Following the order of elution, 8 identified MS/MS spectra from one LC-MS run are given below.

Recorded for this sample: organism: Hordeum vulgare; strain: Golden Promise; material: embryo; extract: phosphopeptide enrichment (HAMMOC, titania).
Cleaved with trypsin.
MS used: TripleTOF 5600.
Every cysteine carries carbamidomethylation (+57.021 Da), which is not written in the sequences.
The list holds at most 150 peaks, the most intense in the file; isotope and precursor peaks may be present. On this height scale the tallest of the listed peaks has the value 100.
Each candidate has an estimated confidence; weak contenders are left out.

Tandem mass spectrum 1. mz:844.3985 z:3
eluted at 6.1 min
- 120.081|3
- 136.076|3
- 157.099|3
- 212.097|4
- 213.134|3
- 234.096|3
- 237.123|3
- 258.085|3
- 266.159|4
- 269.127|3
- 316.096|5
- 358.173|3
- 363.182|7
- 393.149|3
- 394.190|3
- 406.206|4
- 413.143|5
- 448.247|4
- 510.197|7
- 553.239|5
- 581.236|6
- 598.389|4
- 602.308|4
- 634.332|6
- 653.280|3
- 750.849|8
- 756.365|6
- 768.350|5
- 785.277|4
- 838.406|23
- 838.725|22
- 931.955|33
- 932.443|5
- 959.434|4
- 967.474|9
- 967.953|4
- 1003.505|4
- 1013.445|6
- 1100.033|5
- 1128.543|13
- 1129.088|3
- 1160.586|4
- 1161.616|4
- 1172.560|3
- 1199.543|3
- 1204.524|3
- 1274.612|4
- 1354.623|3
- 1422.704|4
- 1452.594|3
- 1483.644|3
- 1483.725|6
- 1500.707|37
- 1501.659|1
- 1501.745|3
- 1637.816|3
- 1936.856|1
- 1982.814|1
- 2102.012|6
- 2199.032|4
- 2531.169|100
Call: QM[Oxidation]GPPAAPGAHPENQQAAQWTATR - fairly high
Theoretical neutral mass: 2530.1772 Da
Order not shown by the fragments: Q1-G3, P5-A6, P8-H11, Q15-Q19, T21-R24
Assignments:
| m/z | ion |
|---|---|
| 448.247 | y4 |
| 634.332 | y5 |
| 1160.586 | y10 |
| 1274.612 | y11 |
| 1500.707 | y13 |
| 750.849 | y13^2 |
| 931.955 | y17^2 |
| 967.474 | y18^2 |
| 2102.012 | y20 |
| 2199.032 | y21 |
| 1100.033 | y21^2 |
| 1128.543 | b12 |
| 258.085 | b2-H2O |
| 316.096 | b3-NH3 |
| 413.143 | b4-NH3 |
| 510.197 | b5-NH3 |
| 581.236 | b6-NH3 |
| 1013.445 | b11-H2O |
| 838.406 | precursor-H2O^3 |
| 838.725 | precursor-NH3^3 |
| 2531.169 | precursor |

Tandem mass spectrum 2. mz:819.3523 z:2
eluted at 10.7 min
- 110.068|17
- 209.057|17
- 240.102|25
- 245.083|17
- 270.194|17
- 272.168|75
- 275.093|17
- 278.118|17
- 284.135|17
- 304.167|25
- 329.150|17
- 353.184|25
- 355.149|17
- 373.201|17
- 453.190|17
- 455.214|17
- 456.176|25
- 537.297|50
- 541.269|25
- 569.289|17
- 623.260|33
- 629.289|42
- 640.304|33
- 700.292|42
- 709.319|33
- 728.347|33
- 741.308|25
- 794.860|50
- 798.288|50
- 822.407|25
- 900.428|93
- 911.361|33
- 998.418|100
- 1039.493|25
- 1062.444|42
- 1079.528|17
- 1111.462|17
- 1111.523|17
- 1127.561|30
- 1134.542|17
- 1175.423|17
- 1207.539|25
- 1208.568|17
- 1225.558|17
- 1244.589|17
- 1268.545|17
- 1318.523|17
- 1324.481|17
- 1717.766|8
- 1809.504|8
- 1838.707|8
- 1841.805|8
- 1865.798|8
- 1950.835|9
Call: APDENISLGCQT[Phospho]PR - fairly high
Theoretical neutral mass: 1636.6916 Da
Order not shown by the fragments: A1-E4, S7-L8, G9-Q11, P13-R14
Assignments:
| m/z | ion |
|---|---|
| 272.168 | y2 |
| 453.190 | y3 |
| 798.288 | y6 |
| 998.418 | y8 |
| 1111.523 | y9 |
| 1225.558 | y10 |
| 640.304 | b6 |
| 900.428 | y8-H3PO4 |
| 1127.561 | y10-H3PO4 |
| 1207.539 | y10-H2O |
| 623.260 | b6-NH3 |
| 709.319 | b7-H2O |
| 822.407 | b8-H2O |
| 1268.545 | b12-H3PO4 |
| 456.176 | int(PDEN) |

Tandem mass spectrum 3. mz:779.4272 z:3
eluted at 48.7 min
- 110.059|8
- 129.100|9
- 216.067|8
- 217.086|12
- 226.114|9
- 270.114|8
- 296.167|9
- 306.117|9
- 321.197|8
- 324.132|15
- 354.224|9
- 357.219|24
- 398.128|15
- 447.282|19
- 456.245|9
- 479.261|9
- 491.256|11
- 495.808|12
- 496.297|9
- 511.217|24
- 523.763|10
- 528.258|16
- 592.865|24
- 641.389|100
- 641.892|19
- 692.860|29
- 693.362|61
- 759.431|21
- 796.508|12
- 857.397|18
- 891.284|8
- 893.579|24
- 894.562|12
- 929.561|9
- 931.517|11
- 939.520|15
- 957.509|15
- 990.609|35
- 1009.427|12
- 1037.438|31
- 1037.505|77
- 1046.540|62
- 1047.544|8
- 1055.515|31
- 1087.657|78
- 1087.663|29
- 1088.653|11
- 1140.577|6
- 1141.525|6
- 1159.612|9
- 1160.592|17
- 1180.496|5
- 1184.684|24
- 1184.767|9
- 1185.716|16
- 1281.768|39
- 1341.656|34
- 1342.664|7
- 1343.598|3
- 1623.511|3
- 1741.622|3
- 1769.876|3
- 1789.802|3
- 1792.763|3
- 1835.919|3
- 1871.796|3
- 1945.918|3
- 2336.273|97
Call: KRS[Phospho]PPPNPTPPPPPPAGALVLR - fairly high
Theoretical neutral mass: 2335.2566 Da
Order not shown by the fragments: K1-N7, P8-T9, P15-R22
Assignments:
| m/z | ion |
|---|---|
| 796.508 | y8 |
| 447.282 | y9^2 |
| 990.609 | y10 |
| 495.808 | y10^2 |
| 1087.663 | y11 |
| 592.865 | y12^2 |
| 1281.768 | y13 |
| 641.389 | y13^2 |
| 857.397 | b7 |
| 1055.515 | b9 |
| 528.258 | b9^2 |
| 354.224 | b3-H3PO4 |
| 759.431 | b7-H3PO4 |
| 1037.505 | b9-H2O |
| 479.261 | b9-H3PO4^2 |
| 2336.273 | precursor |
| 641.892 | y13^2 M+1 |

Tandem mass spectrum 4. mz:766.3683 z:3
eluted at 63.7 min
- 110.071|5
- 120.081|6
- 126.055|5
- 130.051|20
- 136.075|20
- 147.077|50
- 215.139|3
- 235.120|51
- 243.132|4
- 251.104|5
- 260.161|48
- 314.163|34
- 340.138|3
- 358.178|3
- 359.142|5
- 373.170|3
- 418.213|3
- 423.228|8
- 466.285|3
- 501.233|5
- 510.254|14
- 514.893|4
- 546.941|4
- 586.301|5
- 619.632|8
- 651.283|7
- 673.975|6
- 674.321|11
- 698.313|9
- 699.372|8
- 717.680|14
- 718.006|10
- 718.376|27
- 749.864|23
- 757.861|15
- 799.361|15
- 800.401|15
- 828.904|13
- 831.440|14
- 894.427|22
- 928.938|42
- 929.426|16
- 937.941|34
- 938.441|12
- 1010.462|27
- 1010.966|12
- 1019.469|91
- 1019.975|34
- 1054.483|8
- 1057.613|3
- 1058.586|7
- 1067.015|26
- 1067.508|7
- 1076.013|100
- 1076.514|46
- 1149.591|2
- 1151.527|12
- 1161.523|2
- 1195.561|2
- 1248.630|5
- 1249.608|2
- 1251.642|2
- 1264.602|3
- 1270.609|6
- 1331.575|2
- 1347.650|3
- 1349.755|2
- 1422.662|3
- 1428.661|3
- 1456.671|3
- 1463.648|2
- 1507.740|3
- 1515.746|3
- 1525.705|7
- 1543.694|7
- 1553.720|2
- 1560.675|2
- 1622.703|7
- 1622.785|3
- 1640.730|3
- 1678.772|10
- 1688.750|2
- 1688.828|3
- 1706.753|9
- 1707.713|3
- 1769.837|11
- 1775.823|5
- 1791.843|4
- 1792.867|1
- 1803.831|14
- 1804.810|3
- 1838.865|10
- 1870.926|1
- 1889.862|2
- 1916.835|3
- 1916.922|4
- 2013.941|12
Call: HPPPPSTGDRDLDITGMSYIQ - fairly high
Theoretical neutral mass: 2296.0794 Da
Order not shown by the fragments: H1-P2, P3-L12, D13-I14
Assignments:
| m/z | ion |
|---|---|
| 147.077 | y1 |
| 260.161 | y2 |
| 423.228 | y3 |
| 510.254 | y4 |
| 698.313 | y6 |
| 799.361 | y7 |
| 235.120 | b2 |
| 1270.609 | b12 |
| 749.864 | b14^2 |
| 800.401 | b15^2 |
| 828.904 | b16^2 |
| 894.427 | b17^2 |
| 937.941 | b18^2 |
| 1019.469 | b19^2 |
| 1076.013 | b20^2 |
| 130.051 | y1-NH3 |
| 243.132 | y2-NH3 |
| 1010.462 | y9-NH3 |
| 314.163 | b3-H2O |
| 1769.837 | b17-H2O |
| 928.938 | b18-H2O^2 |
| 929.426 | b18-NH3^2 |
| 1067.015 | b20-H2O^2 |
| 215.139 | int(IT) |
| 251.104 | int(SY) |
| 110.071 | imm H |
| 136.075 | imm Y |
| 938.441 | b18^2 M+1 |
| 1019.975 | b19^2 M+1 |
| 1067.508 | b20-H2O^2 M+1 |
| 1076.514 | b20^2 M+1 |

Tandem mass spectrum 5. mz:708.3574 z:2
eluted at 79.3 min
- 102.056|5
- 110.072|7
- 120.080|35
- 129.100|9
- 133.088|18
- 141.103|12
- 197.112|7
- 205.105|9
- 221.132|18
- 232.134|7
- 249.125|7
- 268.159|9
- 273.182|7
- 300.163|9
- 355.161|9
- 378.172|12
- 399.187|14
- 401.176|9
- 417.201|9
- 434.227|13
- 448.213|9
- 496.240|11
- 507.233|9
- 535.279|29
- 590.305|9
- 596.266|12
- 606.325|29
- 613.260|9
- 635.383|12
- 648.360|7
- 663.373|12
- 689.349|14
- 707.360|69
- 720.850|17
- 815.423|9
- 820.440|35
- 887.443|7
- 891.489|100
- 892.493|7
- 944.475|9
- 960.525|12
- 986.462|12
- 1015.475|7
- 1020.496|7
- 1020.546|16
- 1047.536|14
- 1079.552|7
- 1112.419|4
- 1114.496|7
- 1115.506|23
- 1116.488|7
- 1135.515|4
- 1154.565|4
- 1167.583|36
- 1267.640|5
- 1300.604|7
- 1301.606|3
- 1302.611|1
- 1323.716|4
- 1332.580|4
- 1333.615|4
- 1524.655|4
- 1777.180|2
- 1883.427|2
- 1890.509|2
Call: FTFEALTATTASR - fairly high
Theoretical neutral mass: 1414.7092 Da
Order not shown by the fragments: F1-T2, L6-T7, T10-A11, S12-R13
Assignments:
| m/z | ion |
|---|---|
| 434.227 | y4 |
| 535.279 | y5 |
| 606.325 | y6 |
| 820.440 | y8 |
| 891.489 | y9 |
| 1020.546 | y10 |
| 1167.583 | y11 |
| 249.125 | b2 |
| 596.266 | b5 |
| 1154.565 | b11 |
| 417.201 | y4-NH3 |
| 689.349 | y7-H2O |
| 378.172 | b3-H2O |
| 507.233 | b4-H2O |
| 221.132 | a2 |
| 120.080 | imm F |
| 892.493 | y9 M+1 |

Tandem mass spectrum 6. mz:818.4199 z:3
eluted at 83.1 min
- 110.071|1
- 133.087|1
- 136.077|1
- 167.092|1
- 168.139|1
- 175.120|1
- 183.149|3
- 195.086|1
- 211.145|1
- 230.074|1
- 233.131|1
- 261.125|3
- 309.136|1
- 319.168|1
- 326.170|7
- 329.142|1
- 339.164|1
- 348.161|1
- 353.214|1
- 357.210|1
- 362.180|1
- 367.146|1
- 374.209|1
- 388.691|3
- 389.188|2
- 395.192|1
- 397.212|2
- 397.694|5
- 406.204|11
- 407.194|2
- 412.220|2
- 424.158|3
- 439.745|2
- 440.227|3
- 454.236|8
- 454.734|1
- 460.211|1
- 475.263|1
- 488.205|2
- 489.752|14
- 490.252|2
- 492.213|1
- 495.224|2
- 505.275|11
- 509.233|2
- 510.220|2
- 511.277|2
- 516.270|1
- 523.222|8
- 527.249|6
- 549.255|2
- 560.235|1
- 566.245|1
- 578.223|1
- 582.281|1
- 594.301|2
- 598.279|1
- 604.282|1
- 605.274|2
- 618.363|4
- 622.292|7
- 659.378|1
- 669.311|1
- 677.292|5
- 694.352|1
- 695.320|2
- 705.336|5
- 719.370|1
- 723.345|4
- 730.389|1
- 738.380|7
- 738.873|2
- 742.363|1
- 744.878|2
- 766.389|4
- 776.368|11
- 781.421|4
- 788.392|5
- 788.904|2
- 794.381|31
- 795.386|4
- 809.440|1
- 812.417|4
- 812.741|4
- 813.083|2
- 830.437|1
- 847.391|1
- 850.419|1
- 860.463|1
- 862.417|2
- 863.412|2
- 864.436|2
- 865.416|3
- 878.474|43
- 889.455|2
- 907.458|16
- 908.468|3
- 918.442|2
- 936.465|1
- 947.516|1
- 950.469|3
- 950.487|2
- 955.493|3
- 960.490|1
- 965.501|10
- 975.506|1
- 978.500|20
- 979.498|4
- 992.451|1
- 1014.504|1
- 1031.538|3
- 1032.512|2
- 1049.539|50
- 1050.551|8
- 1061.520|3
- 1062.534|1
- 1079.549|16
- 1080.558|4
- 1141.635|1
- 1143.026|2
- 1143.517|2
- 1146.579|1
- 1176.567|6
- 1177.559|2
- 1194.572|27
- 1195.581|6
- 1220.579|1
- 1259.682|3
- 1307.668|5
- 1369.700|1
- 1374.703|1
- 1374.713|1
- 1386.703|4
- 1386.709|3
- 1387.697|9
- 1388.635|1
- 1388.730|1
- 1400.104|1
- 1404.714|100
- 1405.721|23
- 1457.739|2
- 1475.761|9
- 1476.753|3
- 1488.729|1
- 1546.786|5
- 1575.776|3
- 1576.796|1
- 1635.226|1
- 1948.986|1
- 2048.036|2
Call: GHNDVVTAIAAPIDNSPYIVSGSR - high
Theoretical neutral mass: 2452.2347 Da
Order not shown by the fragments: G1-H2, G22-S23
Assignments:
| m/z | ion |
|---|---|
| 175.120 | y1 |
| 319.168 | y3 |
| 406.204 | y4 |
| 505.275 | y5 |
| 618.363 | y6 |
| 781.421 | y7 |
| 878.474 | y8 |
| 439.745 | y8^2 |
| 965.501 | y9 |
| 1079.549 | y10 |
| 1194.572 | y11 |
| 1307.668 | y12 |
| 1404.714 | y13 |
| 1475.761 | y14 |
| 738.380 | y14^2 |
| 1546.786 | y15 |
| 830.437 | y16^2 |
| 195.086 | b2 |
| 309.136 | b3 |
| 424.158 | b4 |
| 523.222 | b5 |
| 622.292 | b6 |
| 723.345 | b7 |
| 362.180 | b7^2 |
| 794.381 | b8 |
| 397.694 | b8^2 |
| 907.458 | b9 |
| 454.236 | b9^2 |
| 978.500 | b10 |
| 489.752 | b10^2 |
| 1049.539 | b11 |
| 1146.579 | b12 |
| 1259.682 | b13 |
| 1374.703 | b14 |
| 1488.729 | b15 |
| 744.878 | b15^2 |
| 1575.776 | b16 |
| 788.392 | b16^2 |
| 918.442 | b18^2 |
| 1948.986 | b19 |
| 2048.036 | b20 |
| 860.463 | y8-H2O |
| 1061.520 | y10-H2O |
| 1176.567 | y11-H2O |
| 1386.703 | y13-H2O |
| 1387.697 | y13-NH3 |
| 694.352 | y13-NH3^2 |
| 1457.739 | y14-H2O |
| 604.282 | b6-H2O |
| 605.274 | b6-NH3 |
| 705.336 | b7-H2O |
| 776.368 | b8-H2O |
| 388.691 | b8-H2O^2 |
| 389.188 | b8-NH3^2 |
| 889.455 | b9-H2O |
| 960.490 | b10-H2O |
| 1031.538 | b11-H2O |
| 1032.512 | b11-NH3 |
| 516.270 | b11-H2O^2 |
| 167.092 | a2 |
| 594.301 | a6 |
| 766.389 | a8 |
| 812.417 | precursor-H2O^3 |
| 812.741 | precursor-NH3^3 |
| 183.149 | int(PI-CO) |
| 211.145 | int(PI) |
| 233.131 | int(PY-CO) |
| 261.125 | int(PY) |
| 326.170 | int(PID) |
| 374.209 | int(PYI) |
| 527.249 | int(PIDNS) |
| 110.071 | imm H |
| 136.077 | imm Y |
| 454.734 | b9^2 M+1 |
| 490.252 | b10^2 M+1 |
| 795.386 | b8 M+1 |
| 813.083 | precursor-NH3^3 M+1 |
| 908.468 | b9 M+1 |
| 979.498 | b10 M+1 |
| 1050.551 | b11 M+1 |
| 1080.558 | y10 M+1 |
| 1195.581 | y11 M+1 |
| 1405.721 | y13 M+1 |
| 1476.753 | y14 M+1 |

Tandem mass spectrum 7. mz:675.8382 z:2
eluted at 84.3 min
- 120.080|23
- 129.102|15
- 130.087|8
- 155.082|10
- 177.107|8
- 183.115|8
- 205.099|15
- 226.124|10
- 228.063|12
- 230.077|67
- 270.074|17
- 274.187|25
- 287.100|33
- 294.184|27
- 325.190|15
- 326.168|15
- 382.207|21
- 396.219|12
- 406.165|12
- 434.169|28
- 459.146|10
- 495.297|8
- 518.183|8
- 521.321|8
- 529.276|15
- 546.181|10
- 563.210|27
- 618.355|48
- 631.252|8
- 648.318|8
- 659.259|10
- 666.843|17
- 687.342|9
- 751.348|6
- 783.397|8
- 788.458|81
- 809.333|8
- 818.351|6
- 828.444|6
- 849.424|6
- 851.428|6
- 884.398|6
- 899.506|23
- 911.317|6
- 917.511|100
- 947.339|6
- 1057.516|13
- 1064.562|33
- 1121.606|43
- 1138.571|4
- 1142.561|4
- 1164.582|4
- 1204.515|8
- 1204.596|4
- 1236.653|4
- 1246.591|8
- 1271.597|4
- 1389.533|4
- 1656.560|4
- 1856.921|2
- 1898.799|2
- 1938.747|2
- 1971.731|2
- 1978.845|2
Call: NDGFEIGPQVFK - high
Theoretical neutral mass: 1349.6616 Da
Order not shown by the fragments: N1-D2, I6-G7, P8-V10, F11-K12
Assignments:
| m/z | ion |
|---|---|
| 294.184 | y2 |
| 618.355 | y5 |
| 788.458 | y7 |
| 917.511 | y8 |
| 1064.562 | y9 |
| 1121.606 | y10 |
| 230.077 | b2 |
| 287.100 | b3 |
| 434.169 | b4 |
| 563.210 | b5 |
| 1057.516 | b10 |
| 129.102 | y1-H2O |
| 130.087 | y1-NH3 |
| 899.506 | y8-H2O |
| 270.074 | b3-NH3 |
| 546.181 | b5-NH3 |
| 659.259 | b6-NH3 |
| 666.843 | precursor-H2O^2 |
| 155.082 | int(GP) |
| 205.099 | int(GF) |
| 325.190 | int(PQV) |
| 382.207 | int(GPQV) |
| 120.080 | imm F |

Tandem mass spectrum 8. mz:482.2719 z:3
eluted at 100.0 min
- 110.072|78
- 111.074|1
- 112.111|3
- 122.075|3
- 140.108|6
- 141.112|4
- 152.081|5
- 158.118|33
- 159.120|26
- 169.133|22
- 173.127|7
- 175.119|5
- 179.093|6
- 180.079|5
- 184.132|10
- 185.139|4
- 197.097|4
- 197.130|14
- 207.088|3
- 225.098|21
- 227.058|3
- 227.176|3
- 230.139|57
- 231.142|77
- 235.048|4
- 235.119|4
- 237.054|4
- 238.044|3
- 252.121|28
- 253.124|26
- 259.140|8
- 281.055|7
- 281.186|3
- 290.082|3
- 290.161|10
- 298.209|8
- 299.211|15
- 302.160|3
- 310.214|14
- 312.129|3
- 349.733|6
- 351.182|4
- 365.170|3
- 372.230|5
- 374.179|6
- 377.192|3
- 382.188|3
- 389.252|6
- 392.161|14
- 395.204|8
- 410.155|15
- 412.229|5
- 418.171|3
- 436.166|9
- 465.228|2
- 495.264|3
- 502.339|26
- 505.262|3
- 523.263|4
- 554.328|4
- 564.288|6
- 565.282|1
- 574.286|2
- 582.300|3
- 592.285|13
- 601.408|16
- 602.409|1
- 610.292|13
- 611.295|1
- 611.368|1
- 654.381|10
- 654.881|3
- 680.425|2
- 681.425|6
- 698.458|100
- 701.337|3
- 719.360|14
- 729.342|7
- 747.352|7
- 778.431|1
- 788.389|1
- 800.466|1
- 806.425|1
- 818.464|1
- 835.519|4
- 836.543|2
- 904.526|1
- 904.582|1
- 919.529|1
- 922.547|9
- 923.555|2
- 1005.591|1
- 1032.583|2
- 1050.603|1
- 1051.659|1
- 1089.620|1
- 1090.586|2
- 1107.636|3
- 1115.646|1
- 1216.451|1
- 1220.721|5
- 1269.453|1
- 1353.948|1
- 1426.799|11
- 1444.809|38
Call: HSLGQSHPVLLTR - high
Theoretical neutral mass: 1443.7946 Da
Order not shown by the fragments: L11-T12
Assignments:
| m/z | ion |
|---|---|
| 175.119 | y1 |
| 389.252 | y3 |
| 502.339 | y4 |
| 601.408 | y5 |
| 698.458 | y6 |
| 349.733 | y6^2 |
| 835.519 | y7 |
| 922.547 | y8 |
| 1050.603 | y9 |
| 1107.636 | y10 |
| 554.328 | y10^2 |
| 1220.721 | y11 |
| 654.381 | y12^2 |
| 225.098 | b2 |
| 395.204 | b4 |
| 523.263 | b5 |
| 610.292 | b6 |
| 747.352 | b7 |
| 374.179 | b7^2 |
| 259.140 | y2-NH3 |
| 372.230 | y3-NH3 |
| 681.425 | y6-NH3 |
| 904.526 | y8-H2O |
| 1032.583 | y9-H2O |
| 1089.620 | y10-H2O |
| 1090.586 | y10-NH3 |
| 207.088 | b2-H2O |
| 377.192 | b4-H2O |
| 505.262 | b5-H2O |
| 592.285 | b6-H2O |
| 729.342 | b7-H2O |
| 365.170 | b7-H2O^2 |
| 582.300 | a6 |
| 719.360 | a7 |
| 1444.809 | precursor |
| 169.133 | int(PV-CO) |
| 197.130 | int(PV) |
| 227.176 | int(LL) |
| 235.119 | int(HP) |
| 310.214 | int(PVL) |
| 110.072 | imm H |
| 111.074 | imm H M+1 |
| 602.409 | y5 M+1 |
| 611.295 | b6 M+1 |
| 654.881 | y12^2 M+1 |
| 923.555 | y8 M+1 |